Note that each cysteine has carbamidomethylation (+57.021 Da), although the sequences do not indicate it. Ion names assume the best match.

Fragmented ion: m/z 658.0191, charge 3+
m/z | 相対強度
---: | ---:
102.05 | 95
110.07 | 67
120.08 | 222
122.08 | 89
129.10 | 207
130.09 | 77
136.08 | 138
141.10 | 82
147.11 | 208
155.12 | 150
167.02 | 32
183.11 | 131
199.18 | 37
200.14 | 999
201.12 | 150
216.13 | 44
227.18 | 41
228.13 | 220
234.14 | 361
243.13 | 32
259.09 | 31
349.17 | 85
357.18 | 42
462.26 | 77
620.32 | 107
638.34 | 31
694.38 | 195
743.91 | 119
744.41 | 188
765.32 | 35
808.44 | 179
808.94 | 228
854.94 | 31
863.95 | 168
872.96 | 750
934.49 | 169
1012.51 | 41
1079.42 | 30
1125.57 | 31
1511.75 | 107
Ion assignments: 147.11 (y1), 234.14 (y2), 349.17 (y3), 462.26 (y4), 620.32 (y6), 694.38 (y13^2+), 743.91 (y14^2+), 808.44 (y15^2+), 872.96 (y16^2+), 228.13 (b2), 357.18 (b3), 129.10 (y1-H2O), 130.09 (y1-NH3), 216.13 (y2-H2O), 863.95 (y16-H2O^2+), 200.14 (a2), 183.11 (int. LS-H2O), 201.12 (int. LS), 243.13 (int. IE), 259.09 (int. EE), 102.05 (imm E), 744.41 (y14^2+ isotope), 808.94 (y15^2+ isotope)
ID: NIEEVLQRGEALSALDSK
Conf.: 0.99
Molecular formula: C83H142N24O31
Theoretical neutral mass: 1971.0273 Da
Explained intensity: 78%
Cleavages seen: 9 of 17
Taxon: Homo sapiens
Residues whose order the peaks leave open: N1-I2, L6-L12, S13-A14

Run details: The sample originates from Homo sapiens. The sample: method: Q Exactive, LC-MS/MS. These are HCD spectra.